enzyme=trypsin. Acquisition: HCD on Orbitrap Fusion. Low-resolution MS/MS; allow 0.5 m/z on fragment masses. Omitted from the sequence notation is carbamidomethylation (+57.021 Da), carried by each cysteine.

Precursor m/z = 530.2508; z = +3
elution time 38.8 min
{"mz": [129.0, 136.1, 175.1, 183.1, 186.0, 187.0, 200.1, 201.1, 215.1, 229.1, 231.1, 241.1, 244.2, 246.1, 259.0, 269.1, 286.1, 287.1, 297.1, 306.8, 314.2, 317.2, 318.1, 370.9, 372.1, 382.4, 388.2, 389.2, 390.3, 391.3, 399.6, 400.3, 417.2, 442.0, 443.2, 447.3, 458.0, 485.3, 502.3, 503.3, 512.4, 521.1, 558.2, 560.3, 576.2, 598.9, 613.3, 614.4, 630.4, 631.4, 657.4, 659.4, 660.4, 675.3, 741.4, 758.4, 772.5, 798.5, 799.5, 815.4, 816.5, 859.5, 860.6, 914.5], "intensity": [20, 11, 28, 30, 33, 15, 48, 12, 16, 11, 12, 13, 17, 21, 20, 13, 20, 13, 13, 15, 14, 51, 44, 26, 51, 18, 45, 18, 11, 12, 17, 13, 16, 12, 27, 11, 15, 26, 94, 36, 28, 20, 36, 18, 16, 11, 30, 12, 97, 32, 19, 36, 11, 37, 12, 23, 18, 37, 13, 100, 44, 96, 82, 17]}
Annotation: 175.1 is y(1); 229.1 is y(2)-NH3; 231.1 is a(2); 241.1 is b(2)-H2O; 246.1 is y(2); 259.0 is b(2); 317.2 is y(3); 372.1 is b(3)-H2O; 388.2 is y(4); 443.2 is b(4)-H2O; 458.0 is y(9)^2; 485.3 is y(5)-NH3; 502.3 is y(5); 503.3 is y(5)+i; 558.2 is b(5)-H2O; 576.2 is b(5); 630.4 is y(6); 631.4 is y(6)+i; 675.3 is b(6); 741.4 is y(7)-NH3; 758.4 is y(7); 815.4 is y(8); 816.5 is y(8)+i; 914.5 is y(9)
Candidate: EEMADVVGQQNAAAR 99%
Modifications: none
Chemical formula: C63H105N21O25S
Mass error: -0.3 ppm
Explained intensity: 49%